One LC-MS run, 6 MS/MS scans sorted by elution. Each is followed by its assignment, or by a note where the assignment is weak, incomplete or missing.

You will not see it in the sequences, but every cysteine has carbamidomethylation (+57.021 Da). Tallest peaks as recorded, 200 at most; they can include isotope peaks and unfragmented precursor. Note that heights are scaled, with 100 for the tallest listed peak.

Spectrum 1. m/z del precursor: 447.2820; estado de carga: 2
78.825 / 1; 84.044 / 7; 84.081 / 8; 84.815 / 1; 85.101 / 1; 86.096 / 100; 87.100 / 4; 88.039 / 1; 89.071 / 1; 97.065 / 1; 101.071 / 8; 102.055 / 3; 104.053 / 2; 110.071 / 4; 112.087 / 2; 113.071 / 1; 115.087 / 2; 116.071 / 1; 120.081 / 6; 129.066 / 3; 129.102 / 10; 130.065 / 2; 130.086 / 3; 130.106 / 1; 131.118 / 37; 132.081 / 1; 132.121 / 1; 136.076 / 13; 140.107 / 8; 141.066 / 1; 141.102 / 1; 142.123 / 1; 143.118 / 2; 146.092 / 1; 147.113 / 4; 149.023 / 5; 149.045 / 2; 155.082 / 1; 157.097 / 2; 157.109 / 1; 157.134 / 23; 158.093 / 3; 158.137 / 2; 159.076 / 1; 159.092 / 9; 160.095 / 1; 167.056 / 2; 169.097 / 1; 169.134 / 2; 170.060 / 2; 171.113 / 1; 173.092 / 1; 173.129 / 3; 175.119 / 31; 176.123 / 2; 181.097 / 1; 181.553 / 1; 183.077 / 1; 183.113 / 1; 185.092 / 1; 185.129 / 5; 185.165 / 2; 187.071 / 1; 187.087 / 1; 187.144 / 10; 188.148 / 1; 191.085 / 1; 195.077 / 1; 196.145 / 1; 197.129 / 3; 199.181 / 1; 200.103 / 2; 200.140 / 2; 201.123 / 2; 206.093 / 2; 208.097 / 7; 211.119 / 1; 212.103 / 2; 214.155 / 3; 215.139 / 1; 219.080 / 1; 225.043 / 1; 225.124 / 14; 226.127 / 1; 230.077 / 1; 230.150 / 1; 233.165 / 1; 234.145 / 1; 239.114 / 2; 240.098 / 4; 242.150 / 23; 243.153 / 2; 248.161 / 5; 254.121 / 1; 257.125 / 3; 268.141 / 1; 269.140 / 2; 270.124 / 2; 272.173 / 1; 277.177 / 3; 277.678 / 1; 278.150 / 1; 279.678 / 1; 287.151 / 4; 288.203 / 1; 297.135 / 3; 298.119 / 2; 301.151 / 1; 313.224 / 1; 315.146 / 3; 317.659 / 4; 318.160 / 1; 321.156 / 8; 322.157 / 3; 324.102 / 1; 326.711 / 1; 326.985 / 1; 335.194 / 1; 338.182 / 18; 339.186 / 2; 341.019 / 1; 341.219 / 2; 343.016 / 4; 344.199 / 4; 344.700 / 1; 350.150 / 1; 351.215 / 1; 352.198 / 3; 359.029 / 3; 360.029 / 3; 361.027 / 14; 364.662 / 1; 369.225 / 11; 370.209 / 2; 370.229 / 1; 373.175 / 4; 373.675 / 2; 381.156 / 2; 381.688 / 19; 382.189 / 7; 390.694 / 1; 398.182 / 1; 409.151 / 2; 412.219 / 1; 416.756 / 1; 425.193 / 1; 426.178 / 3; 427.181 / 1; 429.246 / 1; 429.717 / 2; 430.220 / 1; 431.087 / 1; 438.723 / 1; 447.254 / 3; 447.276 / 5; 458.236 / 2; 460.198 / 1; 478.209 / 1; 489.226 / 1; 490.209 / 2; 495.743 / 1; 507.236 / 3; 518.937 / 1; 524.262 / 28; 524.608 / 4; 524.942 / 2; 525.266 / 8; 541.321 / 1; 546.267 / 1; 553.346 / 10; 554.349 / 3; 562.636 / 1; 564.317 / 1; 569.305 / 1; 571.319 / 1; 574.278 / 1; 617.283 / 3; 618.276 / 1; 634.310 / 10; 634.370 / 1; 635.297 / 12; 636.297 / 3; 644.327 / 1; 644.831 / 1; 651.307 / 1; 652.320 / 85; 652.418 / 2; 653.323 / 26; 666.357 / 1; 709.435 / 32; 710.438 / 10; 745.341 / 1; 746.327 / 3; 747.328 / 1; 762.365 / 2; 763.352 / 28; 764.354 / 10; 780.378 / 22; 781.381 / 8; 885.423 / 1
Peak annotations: 175.119 y1, 272.173 y2, 369.225 y3, 553.346 y4, 277.177 y4^2, 652.418 y5, 326.711 y5^2, 709.435 y6, 185.129 b2, 242.150 b3, 341.219 b4, 157.109 y1-H2O, 158.093 y1-NH3, 351.215 y3-H2O, 352.198 y3-NH3, 157.134 a2, 214.155 a3, 313.224 a4, 86.096 immonium L/I, 112.087 immonium R-NH3, 87.100 immonium L/I iso1, 158.137 a2 iso1, 176.123 y1 iso1, 243.153 b3 iso1, 277.678 y4^2 iso1, 370.229 y3 iso1, 554.349 y4 iso1, 710.438 y6 iso1
Candidate peptides:
#1 AIGVK[Propionyl]PPR 0.90
Elemental formula: C41H72N12O10 | Matched intensity: 29% | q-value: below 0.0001 | Source protein: Transitional endoplasmic reticulum ATPase (VCP, P55072) | Order not shown by the fragments: A1-I2

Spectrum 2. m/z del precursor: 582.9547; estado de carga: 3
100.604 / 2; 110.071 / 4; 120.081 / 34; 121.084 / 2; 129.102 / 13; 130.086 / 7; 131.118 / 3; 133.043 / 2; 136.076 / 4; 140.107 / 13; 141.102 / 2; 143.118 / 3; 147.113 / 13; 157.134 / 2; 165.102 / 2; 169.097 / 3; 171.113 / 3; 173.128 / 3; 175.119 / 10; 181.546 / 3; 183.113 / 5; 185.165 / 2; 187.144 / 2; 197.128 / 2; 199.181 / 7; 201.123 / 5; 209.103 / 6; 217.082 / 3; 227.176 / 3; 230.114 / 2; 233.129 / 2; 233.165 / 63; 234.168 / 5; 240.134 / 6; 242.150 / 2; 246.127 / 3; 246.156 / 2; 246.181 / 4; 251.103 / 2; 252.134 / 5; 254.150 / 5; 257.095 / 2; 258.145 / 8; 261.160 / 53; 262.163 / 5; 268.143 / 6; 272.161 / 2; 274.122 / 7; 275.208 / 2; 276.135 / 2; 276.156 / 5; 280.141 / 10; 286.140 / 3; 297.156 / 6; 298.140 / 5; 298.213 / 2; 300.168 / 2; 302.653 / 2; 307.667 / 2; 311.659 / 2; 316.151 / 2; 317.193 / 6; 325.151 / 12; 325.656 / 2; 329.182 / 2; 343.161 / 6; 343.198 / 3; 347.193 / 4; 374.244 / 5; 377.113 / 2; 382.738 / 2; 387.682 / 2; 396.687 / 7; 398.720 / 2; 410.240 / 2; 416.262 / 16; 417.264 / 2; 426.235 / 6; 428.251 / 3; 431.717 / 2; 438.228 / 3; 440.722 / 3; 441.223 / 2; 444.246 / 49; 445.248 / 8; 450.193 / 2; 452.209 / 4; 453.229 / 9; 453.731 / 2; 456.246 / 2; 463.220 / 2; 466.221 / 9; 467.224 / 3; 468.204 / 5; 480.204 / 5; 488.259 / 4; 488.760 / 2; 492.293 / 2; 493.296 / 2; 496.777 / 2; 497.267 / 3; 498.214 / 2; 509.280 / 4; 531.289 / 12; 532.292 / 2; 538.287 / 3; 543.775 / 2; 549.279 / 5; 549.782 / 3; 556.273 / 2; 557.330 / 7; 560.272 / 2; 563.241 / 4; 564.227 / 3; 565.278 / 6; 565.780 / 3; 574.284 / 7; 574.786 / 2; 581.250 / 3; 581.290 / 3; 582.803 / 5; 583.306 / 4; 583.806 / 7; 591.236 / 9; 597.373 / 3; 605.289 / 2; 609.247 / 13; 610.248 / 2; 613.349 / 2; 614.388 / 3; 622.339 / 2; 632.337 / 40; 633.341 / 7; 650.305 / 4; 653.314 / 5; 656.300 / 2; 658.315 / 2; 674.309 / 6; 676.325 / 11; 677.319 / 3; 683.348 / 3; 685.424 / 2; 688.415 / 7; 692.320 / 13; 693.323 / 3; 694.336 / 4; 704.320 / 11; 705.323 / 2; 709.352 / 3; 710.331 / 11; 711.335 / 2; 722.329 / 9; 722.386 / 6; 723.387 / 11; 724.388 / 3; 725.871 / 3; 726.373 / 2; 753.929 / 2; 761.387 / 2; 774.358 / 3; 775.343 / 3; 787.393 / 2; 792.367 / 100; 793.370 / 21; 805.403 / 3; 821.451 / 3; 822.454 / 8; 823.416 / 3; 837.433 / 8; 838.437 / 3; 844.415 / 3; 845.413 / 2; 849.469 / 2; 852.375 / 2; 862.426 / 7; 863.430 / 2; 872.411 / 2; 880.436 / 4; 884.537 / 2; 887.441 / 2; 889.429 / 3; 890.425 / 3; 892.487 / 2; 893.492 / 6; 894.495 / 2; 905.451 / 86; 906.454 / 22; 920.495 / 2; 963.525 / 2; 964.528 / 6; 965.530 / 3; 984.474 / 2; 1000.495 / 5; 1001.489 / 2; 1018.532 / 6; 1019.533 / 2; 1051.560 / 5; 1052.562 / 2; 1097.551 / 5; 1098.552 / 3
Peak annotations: 147.113 y1, 246.181 y2, 538.287 y4, 653.314 y5, 837.433 y6, 1000.495 y7, 1097.551 y8, 549.279 y8^2, 209.103 b2, 280.141 b3, 466.221 b4, 650.305 b6, 605.289 b10^2, 129.102 y1-H2O, 130.086 y1-NH3, 792.367 b13-NH3^2, 438.228 a4, 110.071 immonium H, 136.076 immonium Y, 467.224 b4 iso1, 549.782 y8^2 iso1, 838.437 y6 iso1, 1098.552 y8 iso1
Candidate peptides:
#1 AHAWPSPYK[Propionyl]DYEVK 0.90
Elemental formula: C83H115N19O23 | Matched intensity: 18% | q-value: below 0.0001 | Source protein: Retinoic acid-induced protein 3 (GPRC5A, Q8NFJ5) | Order not shown by the fragments: A1-H2, P5-S6, Y11-E12

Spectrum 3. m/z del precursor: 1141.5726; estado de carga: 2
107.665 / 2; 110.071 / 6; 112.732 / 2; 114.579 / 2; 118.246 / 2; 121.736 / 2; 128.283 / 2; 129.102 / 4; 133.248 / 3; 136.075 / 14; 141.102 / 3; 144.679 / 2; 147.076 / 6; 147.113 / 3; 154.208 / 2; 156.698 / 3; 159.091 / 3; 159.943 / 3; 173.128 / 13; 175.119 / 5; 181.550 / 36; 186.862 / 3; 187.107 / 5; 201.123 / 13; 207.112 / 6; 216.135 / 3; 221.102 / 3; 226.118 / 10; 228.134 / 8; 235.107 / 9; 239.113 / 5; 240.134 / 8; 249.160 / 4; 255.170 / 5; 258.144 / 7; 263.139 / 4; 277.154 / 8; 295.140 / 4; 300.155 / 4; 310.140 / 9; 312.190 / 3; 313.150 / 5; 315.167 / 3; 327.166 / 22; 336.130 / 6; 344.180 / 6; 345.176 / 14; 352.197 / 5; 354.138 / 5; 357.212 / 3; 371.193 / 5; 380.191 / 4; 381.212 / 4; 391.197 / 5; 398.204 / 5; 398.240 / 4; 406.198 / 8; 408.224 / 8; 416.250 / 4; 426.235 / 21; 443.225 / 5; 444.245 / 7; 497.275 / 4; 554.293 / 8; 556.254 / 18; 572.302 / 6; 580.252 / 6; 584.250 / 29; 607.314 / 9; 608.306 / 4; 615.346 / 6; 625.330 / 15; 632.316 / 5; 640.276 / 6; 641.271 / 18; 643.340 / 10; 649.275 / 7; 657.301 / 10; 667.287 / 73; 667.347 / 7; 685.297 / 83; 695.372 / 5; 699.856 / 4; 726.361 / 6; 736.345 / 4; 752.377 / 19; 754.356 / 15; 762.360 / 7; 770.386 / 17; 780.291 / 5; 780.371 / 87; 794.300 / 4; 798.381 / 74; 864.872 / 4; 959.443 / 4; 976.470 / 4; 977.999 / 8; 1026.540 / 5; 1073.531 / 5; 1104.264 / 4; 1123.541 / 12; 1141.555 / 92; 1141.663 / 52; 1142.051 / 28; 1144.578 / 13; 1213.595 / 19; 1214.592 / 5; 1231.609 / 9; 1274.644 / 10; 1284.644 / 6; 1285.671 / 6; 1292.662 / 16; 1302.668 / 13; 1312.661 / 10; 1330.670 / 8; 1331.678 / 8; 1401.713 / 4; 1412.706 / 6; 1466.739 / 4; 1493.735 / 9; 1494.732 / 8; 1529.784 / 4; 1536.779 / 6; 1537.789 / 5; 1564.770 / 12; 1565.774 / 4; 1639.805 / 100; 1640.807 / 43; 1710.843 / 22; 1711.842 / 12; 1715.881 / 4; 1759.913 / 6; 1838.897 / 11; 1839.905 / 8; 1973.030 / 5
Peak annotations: 147.076 y2, 310.140 y3, 1292.662 y14, 1639.805 y17, 1710.843 y18, 1838.897 y19, 201.123 b2, 258.144 b3, 345.176 b4, 444.245 b5, 572.302 b6, 643.340 b7, 1274.644 b13, 1715.881 b18, 391.197 y4-H2O, 240.134 b3-H2O, 327.166 b4-H2O, 426.235 b5-H2O, 554.293 b6-H2O, 625.330 b7-H2O, 977.999 b21-H2O^2, 173.128 a2, 416.250 a5, 615.346 a7, 315.167 internal SVQ, 357.212 internal LGSV, 371.193 internal PVSS, 632.316 internal PSYGAR, 136.075 immonium Y, 1640.807 y17 iso1, 1711.842 y18 iso1, 1839.905 y19 iso1
Candidate peptides:
#1 SLGSVQAPSYGARPVSSAASVYAG 0.90
Elemental formula: C99H156N28O34 | Matched intensity: 28% | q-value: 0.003 | Source protein: Keratin, type I cytoskeletal 18 (KRT18, P05783) | Order not shown by the fragments: S1-L2, P8-Y10, G11-R13, P14-A18, A19-V21, A23-G24

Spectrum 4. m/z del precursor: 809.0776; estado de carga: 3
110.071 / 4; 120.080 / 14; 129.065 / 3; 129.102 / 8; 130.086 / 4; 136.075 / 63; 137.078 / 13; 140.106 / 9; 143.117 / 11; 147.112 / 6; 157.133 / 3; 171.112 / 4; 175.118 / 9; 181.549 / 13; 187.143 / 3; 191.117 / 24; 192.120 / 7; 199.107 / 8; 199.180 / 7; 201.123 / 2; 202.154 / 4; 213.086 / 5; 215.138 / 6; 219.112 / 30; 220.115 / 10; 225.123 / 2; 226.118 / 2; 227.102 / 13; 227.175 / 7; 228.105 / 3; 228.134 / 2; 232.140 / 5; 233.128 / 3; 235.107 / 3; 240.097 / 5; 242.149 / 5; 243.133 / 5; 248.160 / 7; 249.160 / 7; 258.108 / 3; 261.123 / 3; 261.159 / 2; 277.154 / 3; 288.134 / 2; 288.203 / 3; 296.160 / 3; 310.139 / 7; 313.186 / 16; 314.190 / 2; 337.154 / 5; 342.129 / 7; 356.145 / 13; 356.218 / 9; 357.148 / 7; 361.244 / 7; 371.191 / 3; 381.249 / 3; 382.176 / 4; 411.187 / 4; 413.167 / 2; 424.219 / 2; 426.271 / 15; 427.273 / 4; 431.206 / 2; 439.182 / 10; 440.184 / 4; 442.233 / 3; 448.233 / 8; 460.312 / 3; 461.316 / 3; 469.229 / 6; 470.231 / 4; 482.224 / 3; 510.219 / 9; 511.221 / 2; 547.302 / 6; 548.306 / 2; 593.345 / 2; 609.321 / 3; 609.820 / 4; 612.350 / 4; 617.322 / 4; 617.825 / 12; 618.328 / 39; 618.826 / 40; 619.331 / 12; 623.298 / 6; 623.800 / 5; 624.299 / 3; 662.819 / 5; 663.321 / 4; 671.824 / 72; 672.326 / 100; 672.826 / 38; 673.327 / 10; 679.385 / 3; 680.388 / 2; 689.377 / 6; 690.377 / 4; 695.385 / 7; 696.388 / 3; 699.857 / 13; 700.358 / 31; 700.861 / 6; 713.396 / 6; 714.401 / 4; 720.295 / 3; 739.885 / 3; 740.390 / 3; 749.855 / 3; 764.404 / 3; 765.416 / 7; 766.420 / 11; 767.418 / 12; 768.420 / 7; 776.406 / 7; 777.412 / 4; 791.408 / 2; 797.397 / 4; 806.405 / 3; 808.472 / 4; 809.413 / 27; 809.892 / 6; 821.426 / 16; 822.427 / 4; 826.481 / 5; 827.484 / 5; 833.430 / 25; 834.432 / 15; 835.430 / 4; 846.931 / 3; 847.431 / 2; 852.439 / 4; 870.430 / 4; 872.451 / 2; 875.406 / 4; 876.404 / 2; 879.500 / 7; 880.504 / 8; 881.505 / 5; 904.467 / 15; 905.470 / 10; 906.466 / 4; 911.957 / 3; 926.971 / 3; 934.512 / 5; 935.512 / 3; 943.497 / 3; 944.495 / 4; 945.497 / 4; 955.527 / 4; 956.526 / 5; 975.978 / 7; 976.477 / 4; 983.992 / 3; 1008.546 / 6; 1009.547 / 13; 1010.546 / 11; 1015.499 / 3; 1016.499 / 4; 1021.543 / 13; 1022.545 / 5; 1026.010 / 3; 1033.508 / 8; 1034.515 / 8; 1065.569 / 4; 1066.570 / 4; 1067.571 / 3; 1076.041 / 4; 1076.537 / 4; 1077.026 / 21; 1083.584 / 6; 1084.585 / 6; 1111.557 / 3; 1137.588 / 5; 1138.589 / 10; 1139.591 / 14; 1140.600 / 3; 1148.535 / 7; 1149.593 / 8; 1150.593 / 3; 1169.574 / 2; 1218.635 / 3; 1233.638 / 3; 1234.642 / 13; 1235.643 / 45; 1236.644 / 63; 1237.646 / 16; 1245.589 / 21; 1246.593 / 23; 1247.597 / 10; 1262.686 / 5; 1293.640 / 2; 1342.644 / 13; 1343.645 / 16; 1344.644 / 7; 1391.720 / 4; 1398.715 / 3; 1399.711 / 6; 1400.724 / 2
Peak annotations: 175.118 y1, 288.203 y2, 448.233 y3, 547.302 y4, 689.377 y6, 776.406 y7, 833.430 y8, 904.467 y9, 1033.508 y10, 1148.535 y11, 1245.589 y12, 623.298 y12^2, 1342.644 y13, 671.824 y13^2, 313.186 b2, 426.271 b3, 612.350 b4, 713.396 b5, 826.481 b6, 955.527 b7, 1083.584 b8, 431.206 y3-NH3, 1015.499 y10-H2O, 662.819 y13-H2O^2, 296.160 b2-NH3, 695.385 b5-H2O, 1065.569 b8-H2O, 157.133 a1, 240.097 internal EAG-H2O, 242.149 internal AAV, 258.108 internal EAG, 310.139 internal PPD, 342.129 internal PDE, 371.191 internal LEQ, 413.167 internal PDEA, 439.182 internal PPDE, 510.219 internal PPDEA, 314.190 b2 iso1, 427.273 b3 iso1, 440.184 internal PPDE iso1, 511.221 internal PPDEA iso1, 548.306 y4 iso1, 623.800 y12^2 iso1, 624.299 y12^2 iso2, 663.321 y13-H2O^2 iso1, 672.326 y13^2 iso1, 672.826 y13^2 iso2, 673.327 y13^2 iso3, 690.377 y6 iso1, 696.388 b5-H2O iso1, 714.401 b5 iso1, 777.412 y7 iso1, 827.484 b6 iso1, 834.432 y8 iso1, 835.430 y8 iso2, 905.470 y9 iso1, 906.466 y9 iso2, 956.526 b7 iso1, 1016.499 y10-H2O iso1, 1034.515 y10 iso1, 1066.570 b8-H2O iso1, 1067.571 b8-H2O iso2, 1084.585 b8 iso1, 1246.593 y12 iso1, 1247.597 y12 iso2, 1343.645 y13 iso1, 1344.644 y13 iso2
Candidate peptides:
#1 K[Propionyl]QIWTLEQPPDEAGSAAVCLR 0.90
Elemental formula: C106H169N29O34S | Matched intensity: 38% | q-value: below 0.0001 | Source protein: Fascin (FSCN1, Q16658) | Order not shown by the fragments: K1-Q2

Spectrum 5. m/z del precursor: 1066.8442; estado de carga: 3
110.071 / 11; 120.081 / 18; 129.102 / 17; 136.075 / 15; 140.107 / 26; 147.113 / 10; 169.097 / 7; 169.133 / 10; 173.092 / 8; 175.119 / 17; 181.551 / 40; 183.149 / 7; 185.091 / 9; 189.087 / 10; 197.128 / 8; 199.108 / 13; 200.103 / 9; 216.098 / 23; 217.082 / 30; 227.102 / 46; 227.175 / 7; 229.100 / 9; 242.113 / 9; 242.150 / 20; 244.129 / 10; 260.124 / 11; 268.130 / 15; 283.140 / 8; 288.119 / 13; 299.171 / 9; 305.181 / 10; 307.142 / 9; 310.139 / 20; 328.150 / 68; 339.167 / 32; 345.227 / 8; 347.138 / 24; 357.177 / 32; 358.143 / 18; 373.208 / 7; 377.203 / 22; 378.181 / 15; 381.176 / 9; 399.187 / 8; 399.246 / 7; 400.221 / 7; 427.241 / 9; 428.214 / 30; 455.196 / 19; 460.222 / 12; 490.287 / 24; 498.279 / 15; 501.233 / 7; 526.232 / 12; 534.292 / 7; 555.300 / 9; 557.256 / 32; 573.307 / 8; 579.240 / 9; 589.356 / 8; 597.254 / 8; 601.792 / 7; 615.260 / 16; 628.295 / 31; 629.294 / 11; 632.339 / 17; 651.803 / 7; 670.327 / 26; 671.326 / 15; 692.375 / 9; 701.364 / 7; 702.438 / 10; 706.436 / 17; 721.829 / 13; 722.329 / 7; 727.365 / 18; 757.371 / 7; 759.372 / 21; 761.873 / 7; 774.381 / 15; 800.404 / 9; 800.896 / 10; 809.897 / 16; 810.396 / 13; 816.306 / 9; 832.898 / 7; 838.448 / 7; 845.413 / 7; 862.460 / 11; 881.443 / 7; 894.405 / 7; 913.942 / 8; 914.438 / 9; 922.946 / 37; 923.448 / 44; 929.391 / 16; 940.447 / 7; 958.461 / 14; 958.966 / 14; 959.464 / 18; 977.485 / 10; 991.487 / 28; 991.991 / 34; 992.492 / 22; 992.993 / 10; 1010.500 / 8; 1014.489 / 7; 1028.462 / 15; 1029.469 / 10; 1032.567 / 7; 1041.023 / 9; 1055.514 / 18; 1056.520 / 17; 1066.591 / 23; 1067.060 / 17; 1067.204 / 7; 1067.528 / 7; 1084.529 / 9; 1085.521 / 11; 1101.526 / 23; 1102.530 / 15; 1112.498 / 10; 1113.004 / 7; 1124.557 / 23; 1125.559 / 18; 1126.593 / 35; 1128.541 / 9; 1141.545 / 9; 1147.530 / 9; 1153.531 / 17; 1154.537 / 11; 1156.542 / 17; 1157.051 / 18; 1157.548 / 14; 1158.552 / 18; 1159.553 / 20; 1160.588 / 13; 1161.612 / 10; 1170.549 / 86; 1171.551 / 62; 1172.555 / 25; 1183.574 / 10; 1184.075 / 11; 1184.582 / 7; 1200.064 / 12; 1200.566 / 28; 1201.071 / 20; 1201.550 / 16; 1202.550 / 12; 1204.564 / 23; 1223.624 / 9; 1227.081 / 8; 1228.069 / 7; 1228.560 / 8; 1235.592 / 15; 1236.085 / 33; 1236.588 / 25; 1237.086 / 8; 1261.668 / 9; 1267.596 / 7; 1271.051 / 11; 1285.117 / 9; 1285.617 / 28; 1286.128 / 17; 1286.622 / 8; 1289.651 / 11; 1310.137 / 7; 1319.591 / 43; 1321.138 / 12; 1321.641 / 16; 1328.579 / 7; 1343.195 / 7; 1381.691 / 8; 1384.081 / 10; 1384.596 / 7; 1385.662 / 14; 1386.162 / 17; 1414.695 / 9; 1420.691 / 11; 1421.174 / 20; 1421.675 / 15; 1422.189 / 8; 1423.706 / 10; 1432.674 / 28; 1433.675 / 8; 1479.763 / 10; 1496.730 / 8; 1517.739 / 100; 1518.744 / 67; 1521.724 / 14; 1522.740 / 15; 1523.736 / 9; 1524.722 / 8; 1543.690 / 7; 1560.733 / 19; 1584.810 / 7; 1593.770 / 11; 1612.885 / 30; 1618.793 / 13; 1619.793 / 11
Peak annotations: 147.113 y1, 305.181 y3, 534.292 y5, 862.460 y8, 977.485 y9, 1124.557 y10, 1223.624 y11, 1381.691 y13, 1496.730 y14, 1421.174 y25^2, 242.150 b2, 357.177 b3, 692.375 b6, 1201.550 b9, 651.803 b10^2, 129.102 y1-H2O, 339.167 b3-H2O, 721.829 b12-H2O^2, 110.071 immonium H, 120.081 immonium F, 136.075 immonium Y, 722.329 b12-H2O^2 iso1, 1125.559 y10 iso1, 1202.550 b9 iso1, 1421.675 y25^2 iso1
Candidate peptides:
#1 K[Propionyl]GDVVHCWYTGTLQDGTVFDTNIQTSAK via the M+1 peak 0.40

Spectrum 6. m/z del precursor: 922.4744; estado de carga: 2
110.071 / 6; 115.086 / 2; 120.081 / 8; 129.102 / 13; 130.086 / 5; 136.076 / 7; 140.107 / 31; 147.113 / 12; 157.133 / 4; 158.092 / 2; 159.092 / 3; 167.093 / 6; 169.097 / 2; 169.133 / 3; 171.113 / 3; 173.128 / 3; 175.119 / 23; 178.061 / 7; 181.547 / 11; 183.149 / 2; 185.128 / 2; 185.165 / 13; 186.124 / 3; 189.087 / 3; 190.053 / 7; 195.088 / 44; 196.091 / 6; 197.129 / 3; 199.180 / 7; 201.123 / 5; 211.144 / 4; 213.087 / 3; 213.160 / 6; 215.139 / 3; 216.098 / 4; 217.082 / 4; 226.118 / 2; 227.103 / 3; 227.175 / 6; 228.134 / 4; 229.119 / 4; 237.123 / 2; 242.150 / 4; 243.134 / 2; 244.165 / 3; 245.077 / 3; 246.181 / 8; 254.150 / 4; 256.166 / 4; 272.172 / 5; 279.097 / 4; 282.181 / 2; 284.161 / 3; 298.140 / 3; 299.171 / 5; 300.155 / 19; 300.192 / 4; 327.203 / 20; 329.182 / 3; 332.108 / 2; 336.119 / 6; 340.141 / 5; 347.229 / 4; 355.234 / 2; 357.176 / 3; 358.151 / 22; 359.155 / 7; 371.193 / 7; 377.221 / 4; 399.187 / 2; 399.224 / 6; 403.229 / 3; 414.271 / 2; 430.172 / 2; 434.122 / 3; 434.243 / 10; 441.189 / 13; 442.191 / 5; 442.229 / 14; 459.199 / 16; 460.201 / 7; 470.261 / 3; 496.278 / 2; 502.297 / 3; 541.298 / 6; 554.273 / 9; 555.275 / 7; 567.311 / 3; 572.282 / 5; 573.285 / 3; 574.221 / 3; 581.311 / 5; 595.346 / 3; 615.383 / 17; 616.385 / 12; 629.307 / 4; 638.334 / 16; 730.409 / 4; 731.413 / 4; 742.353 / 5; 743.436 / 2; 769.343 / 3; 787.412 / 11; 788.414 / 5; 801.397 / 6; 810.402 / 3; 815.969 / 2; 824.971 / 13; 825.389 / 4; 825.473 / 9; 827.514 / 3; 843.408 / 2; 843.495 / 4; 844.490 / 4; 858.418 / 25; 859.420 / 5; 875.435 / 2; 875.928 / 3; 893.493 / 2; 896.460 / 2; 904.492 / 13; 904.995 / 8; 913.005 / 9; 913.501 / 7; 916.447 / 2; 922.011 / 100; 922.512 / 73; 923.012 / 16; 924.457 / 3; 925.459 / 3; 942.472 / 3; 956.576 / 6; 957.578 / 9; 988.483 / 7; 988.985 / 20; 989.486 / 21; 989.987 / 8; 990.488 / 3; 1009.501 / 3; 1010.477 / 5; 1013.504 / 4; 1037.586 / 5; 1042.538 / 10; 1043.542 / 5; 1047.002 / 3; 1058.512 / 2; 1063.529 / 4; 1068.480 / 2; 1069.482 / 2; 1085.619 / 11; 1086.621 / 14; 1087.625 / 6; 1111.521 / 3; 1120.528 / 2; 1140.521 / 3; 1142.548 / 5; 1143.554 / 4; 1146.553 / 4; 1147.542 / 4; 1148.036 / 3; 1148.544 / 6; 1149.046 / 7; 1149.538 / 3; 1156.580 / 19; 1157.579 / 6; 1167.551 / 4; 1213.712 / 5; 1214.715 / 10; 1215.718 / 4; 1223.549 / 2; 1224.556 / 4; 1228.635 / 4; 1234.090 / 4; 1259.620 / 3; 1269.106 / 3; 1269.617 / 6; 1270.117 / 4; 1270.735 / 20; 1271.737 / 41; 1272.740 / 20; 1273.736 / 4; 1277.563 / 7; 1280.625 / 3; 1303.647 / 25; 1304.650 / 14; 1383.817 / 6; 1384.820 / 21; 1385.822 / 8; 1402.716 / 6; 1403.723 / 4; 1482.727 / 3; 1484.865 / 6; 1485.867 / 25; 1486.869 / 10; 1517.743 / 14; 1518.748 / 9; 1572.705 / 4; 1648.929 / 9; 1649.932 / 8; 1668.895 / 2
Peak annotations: 147.113 y1, 246.181 y2, 377.221 y3, 434.243 y4, 581.311 y5, 638.334 y6, 801.397 y7, 858.418 y8, 1042.538 y9, 1156.580 y10, 1303.647 y11, 1402.716 y12, 1517.743 y13, 327.203 b3, 442.229 b4, 541.298 b5, 129.102 y1-H2O, 130.086 y1-NH3, 115.086 a2, 371.193 internal AK[Propionyl]D, 399.224 internal K[Propionyl]DV, 470.261 internal AK[Propionyl]DV, 120.081 immonium F, 136.076 immonium Y, 859.420 y8 iso1, 1043.542 y9 iso1, 1157.579 y10 iso1, 1304.650 y11 iso1, 1403.723 y12 iso1, 1518.748 y13 iso1
Candidate peptides:
#1 AAK[Propionyl]DVFNK[Propionyl]GYGFGMVK 0.90
Elemental formula: C86H130N20O23S | Matched intensity: 19% | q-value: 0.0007 | Source protein: Non-selective voltage-gated ion channel VDAC3 (VDAC3, Q9Y277) | Order not shown by the fragments: A1-K3

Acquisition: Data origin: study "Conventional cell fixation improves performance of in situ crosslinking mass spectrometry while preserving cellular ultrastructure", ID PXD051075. The study covers Escherichia coli and Homo sapiens. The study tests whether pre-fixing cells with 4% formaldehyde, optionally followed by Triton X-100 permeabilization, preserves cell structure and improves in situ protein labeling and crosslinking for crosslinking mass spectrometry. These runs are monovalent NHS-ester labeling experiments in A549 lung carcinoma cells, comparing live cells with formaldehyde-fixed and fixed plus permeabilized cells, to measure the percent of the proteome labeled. Sample details: strain: A549; material: cells; treatment: no fixation; dose: 1 mM labeling reagent; time: 30 min labeling; medium: Ham's F-12K with 10% FBS. Protease for the digest: trypsin. The spectra come from Orbitrap Eclipse, and fragmentation was by HCD.